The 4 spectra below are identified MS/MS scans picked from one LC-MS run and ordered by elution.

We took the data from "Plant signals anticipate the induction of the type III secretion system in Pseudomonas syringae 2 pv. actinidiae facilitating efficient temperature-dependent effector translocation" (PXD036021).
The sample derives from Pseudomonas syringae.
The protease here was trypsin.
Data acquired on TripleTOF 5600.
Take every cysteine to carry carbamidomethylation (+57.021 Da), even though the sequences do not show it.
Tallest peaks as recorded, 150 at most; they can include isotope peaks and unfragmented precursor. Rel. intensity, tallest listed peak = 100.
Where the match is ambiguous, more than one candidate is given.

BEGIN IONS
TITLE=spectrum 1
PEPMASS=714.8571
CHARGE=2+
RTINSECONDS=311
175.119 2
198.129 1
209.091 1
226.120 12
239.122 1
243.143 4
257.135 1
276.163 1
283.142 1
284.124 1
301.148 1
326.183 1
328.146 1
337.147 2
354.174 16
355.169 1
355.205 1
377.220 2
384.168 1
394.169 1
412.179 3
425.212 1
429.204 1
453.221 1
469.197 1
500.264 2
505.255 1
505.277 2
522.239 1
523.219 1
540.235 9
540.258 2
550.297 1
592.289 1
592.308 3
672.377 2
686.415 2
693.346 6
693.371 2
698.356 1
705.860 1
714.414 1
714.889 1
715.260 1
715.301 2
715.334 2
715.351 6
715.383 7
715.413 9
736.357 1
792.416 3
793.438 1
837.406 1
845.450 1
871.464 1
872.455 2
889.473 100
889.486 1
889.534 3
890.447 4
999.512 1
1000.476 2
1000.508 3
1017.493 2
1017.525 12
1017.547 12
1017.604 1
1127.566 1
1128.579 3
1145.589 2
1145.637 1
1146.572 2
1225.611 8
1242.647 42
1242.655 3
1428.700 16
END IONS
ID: DAPQQPVTSQTTR
Probability: 99%
Competing matches: none close
Mass error: -0.6 ppm
Matched intensity: 74%
Ion assignments:
175.12: y1
226.12: internal PQ
276.16: y2
284.12: b3
354.17: internal PQQ
377.22: y3
394.17: b4-H2O
412.18: b4
425.21: internal APQQ
500.26: y9-H2O++
505.28: y4
522.24: b5-H2O
523.22: b5-NH3
540.24: b5
550.30: internal PQQPV
592.31: y5
693.35: y6
705.86: precursor-H2O++
736.36: b7
792.42: y7
837.41: b8
871.46: y8-H2O
872.46: y8-NH3
889.47: y8
999.51: y9-H2O
1000.51: y9-NH3
1017.53: y9
1127.57: y10-H2O
1128.58: y10-NH3
1145.59: y10
1225.61: y11-NH3
1242.65: y11
1428.70: precursor

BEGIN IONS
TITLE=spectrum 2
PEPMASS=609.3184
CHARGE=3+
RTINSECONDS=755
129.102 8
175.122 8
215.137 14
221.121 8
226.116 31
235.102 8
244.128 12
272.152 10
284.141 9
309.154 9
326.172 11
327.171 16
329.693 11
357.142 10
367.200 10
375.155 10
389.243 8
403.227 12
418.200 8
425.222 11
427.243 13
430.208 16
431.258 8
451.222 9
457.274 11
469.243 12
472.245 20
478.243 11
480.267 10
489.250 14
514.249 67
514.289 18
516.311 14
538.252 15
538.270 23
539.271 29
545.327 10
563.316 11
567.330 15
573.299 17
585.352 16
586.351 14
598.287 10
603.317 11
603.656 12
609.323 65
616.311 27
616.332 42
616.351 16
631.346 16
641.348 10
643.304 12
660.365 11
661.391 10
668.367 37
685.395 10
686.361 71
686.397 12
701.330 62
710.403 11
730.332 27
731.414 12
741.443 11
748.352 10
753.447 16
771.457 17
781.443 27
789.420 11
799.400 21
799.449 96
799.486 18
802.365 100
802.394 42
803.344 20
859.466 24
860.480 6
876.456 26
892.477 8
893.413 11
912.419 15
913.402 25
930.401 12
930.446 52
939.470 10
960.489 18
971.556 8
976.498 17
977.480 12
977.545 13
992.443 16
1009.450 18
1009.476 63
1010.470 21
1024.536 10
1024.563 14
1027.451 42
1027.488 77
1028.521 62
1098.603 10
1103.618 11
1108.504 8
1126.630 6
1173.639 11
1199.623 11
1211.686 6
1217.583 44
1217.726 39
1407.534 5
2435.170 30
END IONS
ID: VDKETLLPQTYSFER
Probability: 99%
Competing matches: none close
Mass error: +4.2 ppm
Matched intensity: 42%
Ion assignments:
175.12: y1
226.12: y3++
244.13: internal DK
326.17: b3-NH3
451.22: y3
472.25: b4
514.25: y8++
538.27: y4
563.32: b10++
573.30: b5
603.32: precursor-H2O+++
603.66: precursor-H2O+++ isotope
609.32: precursor+++
668.37: b6-H2O
686.36: b6
701.33: y5
781.44: b7-H2O
799.45: b7
802.37: y6
912.42: y7-H2O
913.40: y7-NH3
930.45: y7
1009.48: y8-H2O
1024.56: b9
1027.49: y8

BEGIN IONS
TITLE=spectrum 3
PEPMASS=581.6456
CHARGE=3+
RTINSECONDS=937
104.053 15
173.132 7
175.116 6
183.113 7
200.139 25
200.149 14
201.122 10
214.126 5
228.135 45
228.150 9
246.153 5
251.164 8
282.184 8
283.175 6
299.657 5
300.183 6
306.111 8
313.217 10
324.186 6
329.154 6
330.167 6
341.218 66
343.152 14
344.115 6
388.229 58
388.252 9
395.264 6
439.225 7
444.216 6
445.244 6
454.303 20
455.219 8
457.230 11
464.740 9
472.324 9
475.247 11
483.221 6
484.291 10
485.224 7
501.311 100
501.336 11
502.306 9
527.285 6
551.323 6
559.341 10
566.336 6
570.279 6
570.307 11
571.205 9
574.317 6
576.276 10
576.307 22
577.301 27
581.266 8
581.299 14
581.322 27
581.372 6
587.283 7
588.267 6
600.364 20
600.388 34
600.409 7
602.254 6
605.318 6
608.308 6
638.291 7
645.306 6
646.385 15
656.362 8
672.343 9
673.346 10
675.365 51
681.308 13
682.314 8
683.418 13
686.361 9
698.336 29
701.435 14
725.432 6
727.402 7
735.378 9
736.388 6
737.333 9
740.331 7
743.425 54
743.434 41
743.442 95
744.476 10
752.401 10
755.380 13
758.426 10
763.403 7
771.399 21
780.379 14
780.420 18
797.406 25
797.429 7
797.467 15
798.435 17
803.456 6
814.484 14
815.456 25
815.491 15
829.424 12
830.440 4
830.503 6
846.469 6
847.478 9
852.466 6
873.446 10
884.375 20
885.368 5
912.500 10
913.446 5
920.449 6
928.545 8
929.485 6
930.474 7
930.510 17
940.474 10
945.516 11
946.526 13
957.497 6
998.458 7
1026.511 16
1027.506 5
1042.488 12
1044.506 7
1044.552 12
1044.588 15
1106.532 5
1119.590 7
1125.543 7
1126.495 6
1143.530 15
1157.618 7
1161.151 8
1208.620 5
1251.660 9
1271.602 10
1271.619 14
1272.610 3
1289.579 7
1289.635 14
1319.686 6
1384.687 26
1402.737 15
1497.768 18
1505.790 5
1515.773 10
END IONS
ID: NLIIGGMNDNTVLGGVR
Probability: 99%
Competing matches: none close
Mass error: +0.3 ppm
Matched intensity: 32%
Ion assignments:
104.05: M immonium
200.14: a2
228.14: b2
251.16: y5++
341.22: b3
388.23: y4
454.30: b4
484.29: y5-NH3
501.31: y5
551.32: b6-NH3
600.39: y6
683.42: y7-H2O
701.44: y7
797.47: y8-H2O
798.44: y8-NH3
815.49: y8
912.50: y9-H2O
930.51: y9
1042.49: b10
1044.55: y10
1125.54: b11-H2O
1143.53: b11
1271.62: y13-H2O
1289.64: y13
1384.69: y14-H2O
1402.74: y14
1497.77: y15-H2O
1515.77: y15

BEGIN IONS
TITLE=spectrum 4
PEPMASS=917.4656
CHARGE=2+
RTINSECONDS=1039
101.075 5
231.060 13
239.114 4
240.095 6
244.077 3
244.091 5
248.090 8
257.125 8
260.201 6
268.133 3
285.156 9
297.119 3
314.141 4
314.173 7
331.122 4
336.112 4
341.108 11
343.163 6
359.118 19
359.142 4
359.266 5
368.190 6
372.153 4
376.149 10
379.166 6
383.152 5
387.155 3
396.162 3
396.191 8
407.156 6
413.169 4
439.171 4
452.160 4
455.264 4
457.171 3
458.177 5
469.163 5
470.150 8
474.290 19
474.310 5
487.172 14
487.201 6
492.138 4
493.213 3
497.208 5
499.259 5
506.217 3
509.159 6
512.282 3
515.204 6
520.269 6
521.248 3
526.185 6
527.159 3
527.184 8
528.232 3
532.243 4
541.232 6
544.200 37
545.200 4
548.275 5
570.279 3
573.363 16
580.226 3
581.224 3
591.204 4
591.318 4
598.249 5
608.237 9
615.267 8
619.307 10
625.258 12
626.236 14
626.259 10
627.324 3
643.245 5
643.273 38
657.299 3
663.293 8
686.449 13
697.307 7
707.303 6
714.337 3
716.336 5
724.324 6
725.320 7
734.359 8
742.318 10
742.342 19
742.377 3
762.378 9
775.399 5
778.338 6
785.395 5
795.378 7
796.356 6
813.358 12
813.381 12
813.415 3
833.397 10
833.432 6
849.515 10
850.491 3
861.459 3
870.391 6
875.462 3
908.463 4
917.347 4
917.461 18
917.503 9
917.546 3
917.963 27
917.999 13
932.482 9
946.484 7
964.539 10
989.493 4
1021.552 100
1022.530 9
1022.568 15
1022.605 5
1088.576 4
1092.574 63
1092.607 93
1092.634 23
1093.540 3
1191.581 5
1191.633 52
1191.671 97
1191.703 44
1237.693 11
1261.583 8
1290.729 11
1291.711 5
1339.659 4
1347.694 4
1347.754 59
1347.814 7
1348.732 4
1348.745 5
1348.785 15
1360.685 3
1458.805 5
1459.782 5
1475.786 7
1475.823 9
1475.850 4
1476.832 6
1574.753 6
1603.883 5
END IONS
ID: DDQQGVVAGDYIVDVLK
Probability: 99%
Competing matches: none close
Mass error: +0.6 ppm
Matched intensity: 50%
Ion assignments:
231.06: b2
257.13: internal QQ
260.20: y2
285.16: internal QGV
314.17: internal VDV
331.12: a3
341.11: b3-H2O
343.16: internal VAGD
359.12: b3
359.27: y3
372.15: internal DQQ
407.16: internal AGDY
469.16: b4-H2O
470.15: b4-NH3
474.29: y4
487.17: b4
526.19: b5-H2O
527.18: b5-NH3
544.20: b5
545.20: b5 isotope
573.36: y5
625.26: b6-H2O
626.24: b6-NH3
643.27: b6
686.45: y6
724.32: b7-H2O
725.32: b7-NH3
742.34: b7
795.38: b8-H2O
796.36: b8-NH3
813.38: b8
849.52: y7
870.39: b9
908.46: precursor-H2O++
964.54: y8
1021.55: y9
1092.61: y10
1191.67: y11
1261.58: b12
1290.73: y12
1347.75: y13
1458.81: y14-NH3
1475.82: y14
1476.83: y14 isotope
1574.75: b15
1603.88: y15